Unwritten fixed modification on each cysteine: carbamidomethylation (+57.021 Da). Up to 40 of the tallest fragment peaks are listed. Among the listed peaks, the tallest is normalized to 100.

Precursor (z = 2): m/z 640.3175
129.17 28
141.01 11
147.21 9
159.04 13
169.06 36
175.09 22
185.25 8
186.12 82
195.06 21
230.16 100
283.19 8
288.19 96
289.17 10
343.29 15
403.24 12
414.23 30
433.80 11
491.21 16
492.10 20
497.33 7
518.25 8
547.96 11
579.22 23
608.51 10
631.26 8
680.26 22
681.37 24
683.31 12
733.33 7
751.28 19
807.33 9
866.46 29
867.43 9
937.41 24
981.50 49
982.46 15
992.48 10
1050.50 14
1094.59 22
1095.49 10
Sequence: GQLDGKYDDLR, probability 0.99
Mods: none
Molecular formula: C54H86N16O20
Calculated mass: 1278.6204 Da
Precursor mass error: +0.0 ppm
Cleavages seen: 8 of 10
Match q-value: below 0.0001
Source protein: Alkyl hydroperoxide reductase AhpD (ahpD, Q50441)
Location: 89-99
Taxon: Mycolicibacterium smegmatis
Observed mass: 1278.620 Da
What each peak is:
288.19  y2
186.12  b2
981.50  y8
169.06  b2-NH3
414.23  b4
866.46  y7
681.37  y5
1094.59  y9
175.09  y1
491.21  y8 2+
982.46  y8 isotope
403.24  y3
547.96  y9 2+
433.80  y7 2+
1095.49  y9 isotope
992.48  b9
867.43  y7 isotope
518.25  y4
631.26  p-H2O 2+

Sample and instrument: The sample was obtained from Mycolicibacterium smegmatis. Conditions of this sample: material: whole cells; medium: Middlebrook 7H9; time: mid-exponential phase (OD600 0.8); genotype: nagA deletion mutant. The sample was digested using trypsin. Mass spectrometer: Orbitrap Fusion. Low-resolution MS/MS; allow 0.5 m/z on fragment masses.